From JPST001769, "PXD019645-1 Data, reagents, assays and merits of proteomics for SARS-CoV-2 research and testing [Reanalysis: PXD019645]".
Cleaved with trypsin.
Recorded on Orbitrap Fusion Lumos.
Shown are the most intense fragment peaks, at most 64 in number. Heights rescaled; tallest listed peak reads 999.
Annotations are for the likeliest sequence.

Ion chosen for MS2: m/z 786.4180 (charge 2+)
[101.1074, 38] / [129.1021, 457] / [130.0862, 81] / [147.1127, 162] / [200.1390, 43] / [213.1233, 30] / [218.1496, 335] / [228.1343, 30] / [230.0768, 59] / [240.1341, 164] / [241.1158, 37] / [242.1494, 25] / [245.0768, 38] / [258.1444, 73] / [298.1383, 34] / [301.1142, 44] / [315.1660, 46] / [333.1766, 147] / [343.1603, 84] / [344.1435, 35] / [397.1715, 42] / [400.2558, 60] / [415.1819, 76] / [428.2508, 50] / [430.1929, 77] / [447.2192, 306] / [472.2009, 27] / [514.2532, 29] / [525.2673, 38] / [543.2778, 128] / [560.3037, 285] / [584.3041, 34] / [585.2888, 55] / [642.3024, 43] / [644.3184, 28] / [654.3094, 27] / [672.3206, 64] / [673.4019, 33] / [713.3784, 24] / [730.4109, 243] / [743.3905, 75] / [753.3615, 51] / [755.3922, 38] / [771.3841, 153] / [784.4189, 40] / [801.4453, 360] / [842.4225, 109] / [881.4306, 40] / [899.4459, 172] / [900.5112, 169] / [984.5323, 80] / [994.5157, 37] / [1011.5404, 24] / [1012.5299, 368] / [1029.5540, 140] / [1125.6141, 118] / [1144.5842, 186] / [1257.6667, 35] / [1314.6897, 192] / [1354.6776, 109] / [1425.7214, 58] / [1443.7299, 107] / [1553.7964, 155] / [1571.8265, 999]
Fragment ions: 147.1127 y1 +K, 218.1496 y2 +A, 333.1766 y3 +D, 447.2192 y4 +N, 560.3037 y5 +I, 730.4109 y7 +GI, 801.4453 y8 +A, 900.5112 y9 +V, 1029.5540 y10 +E, 1144.5842 y11 +D, 1257.6667 y12 +L, 1314.6897 y13 +G, 1443.7299 y14 +E, 258.1444 b2 +KE, 315.1660 b3 +G, 428.2508 b4 +L, 543.2778 b5 +D, 672.3206 b6 +E, 771.3841 b7 +V, 842.4225 b8 +A, 899.4459 b9 +G, 1012.5299 b10 +I, 1125.6141 b11 +I, 1354.6776 b13 +ND, 1425.7214 b14 +A, 129.1021 y1-H2O, 130.0862 y1-NH3, 200.1390 y2-H2O, 430.1929 y4-NH3, 784.4189 y8-NH3, 1011.5404 y10-H2O, 240.1341 b2-H2O, 241.1158 b2-NH3, 298.1383 b3-NH3, 525.2673 b5-H2O, 654.3094 b6-H2O, 881.4306 b9-H2O, 994.5157 b10-H2O, 101.1074 a1, 400.2558 a4, 743.3905 a7, 984.5323 a10, 1571.8265 p, 228.1343 internal IN, 230.0768 internal ND, 242.1494 internal AGI, 245.0768 internal DE, 301.1142 internal NDA, 343.1603 internal IND, 344.1435 internal DEV, 415.1819 internal EGLD
Proposed peptide: KEGLDEVAGIINDAK
Confidence: confident
Molecular formula: C67H114N18O25
Calculated monoisotopic mass: 1570.8203 Da
Bond coverage: 14 of 14
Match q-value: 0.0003
Observed mass: 1570.821 Da
Order not fixed by the main ion series: none